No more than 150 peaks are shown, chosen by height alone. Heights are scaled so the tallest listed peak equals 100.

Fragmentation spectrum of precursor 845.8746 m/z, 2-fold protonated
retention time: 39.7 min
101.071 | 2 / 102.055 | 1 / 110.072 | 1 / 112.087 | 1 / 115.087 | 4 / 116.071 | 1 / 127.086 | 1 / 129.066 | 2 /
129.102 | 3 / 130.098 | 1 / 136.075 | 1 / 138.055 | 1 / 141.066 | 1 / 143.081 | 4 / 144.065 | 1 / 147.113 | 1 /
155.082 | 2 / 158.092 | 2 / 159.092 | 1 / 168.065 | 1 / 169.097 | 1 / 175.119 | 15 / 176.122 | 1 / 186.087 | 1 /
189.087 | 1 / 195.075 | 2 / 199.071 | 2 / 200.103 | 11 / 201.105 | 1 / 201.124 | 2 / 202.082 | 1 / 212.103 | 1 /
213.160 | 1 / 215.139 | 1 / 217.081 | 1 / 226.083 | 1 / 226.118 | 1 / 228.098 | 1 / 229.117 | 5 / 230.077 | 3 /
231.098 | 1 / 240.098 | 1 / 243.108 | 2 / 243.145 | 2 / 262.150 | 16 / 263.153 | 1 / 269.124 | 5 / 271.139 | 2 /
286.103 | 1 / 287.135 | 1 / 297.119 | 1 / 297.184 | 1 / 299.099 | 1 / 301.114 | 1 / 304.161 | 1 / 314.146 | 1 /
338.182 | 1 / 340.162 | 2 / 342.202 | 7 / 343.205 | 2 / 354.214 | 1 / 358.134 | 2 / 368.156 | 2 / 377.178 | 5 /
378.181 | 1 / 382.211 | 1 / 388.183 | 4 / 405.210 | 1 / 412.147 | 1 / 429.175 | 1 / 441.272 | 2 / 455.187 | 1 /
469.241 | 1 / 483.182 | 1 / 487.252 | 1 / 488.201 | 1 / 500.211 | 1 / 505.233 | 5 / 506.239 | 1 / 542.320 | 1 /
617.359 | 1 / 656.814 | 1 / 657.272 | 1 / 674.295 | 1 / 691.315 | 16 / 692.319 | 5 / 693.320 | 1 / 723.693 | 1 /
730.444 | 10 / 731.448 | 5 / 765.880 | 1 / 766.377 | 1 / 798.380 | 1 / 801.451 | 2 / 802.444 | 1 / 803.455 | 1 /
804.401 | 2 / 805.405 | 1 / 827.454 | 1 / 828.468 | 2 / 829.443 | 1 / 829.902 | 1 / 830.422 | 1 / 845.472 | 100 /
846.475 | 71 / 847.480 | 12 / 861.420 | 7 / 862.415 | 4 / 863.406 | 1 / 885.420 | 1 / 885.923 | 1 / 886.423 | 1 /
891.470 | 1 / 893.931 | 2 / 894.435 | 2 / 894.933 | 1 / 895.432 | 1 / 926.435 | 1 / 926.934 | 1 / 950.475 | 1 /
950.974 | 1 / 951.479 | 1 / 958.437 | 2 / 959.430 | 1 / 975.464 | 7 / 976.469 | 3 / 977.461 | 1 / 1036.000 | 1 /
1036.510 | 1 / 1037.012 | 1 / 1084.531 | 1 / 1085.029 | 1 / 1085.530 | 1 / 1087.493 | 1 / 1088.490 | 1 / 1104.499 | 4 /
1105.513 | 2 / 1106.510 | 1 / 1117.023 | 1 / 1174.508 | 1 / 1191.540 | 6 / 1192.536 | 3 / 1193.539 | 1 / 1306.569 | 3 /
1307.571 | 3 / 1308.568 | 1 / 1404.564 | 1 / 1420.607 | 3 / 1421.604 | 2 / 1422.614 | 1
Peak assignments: 175.119 y1+, 262.150 y2+, 377.178 y3+, 505.233 y4+, 691.315 y5+, 804.401 y6+, 861.420 y7+, 975.464 y8+, 1104.499 y9+, 1191.540 y10+, 1306.569 y11+, 1420.607 y12+, 143.081 b2+, 200.103 b3+, 271.139 b4+, 500.211 b6+, 158.092 y1-NH3+, 958.437 y8-NH3+, 1174.508 y10-NH3+, 368.156 b5-NH3+, 483.182 b6-NH3+, 115.087 a2+, 243.145 a4+, 129.066 internal AG, 186.087 internal AN, 189.087 internal SE-CO, 199.071 internal SE-H2O, 202.082 internal ND-CO, 217.081 internal SE, 230.077 internal ND, 243.108 internal GAN, 301.114 internal AND, 314.146 internal AGAN, 358.134 internal GAND, 101.071 imm Q, 102.055 imm E, 112.087 imm R-NH3, 159.092 imm W, 176.122 y1+ M+1, 201.105 b3+ M+1, 263.153 y2+ M+1, 378.181 y3+ M+1, 506.239 y4+ M+1, 692.319 y5+ M+1, 693.320 y5+ M+2, 805.405 y6+ M+1, 976.469 y8+ M+1, 1192.536 y10+ M+1, 1193.539 y10+ M+2, 1307.571 y11+ M+1, 1308.568 y11+ M+2, 1421.604 y12+ M+1, 1422.614 y12+ M+2
Rank 1: AAGANDSENGIWQDSR (confident, 99%)
Modified residues: none
Elemental formula: C68H103N23O28
Calculated mass: 1689.7343 Da
Error: +0.2 ppm
Bond coverage: 14 of 15
From protein: LD23562p (EG:8D8.4, Q8MR29)
Protein positions: 45-60
Protein's organism: Drosophila melanogaster

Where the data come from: The sample derives from Drosophila melanogaster. Proteins were digested with trypsin. Spectra from Q Exactive, fragmentation method HCD.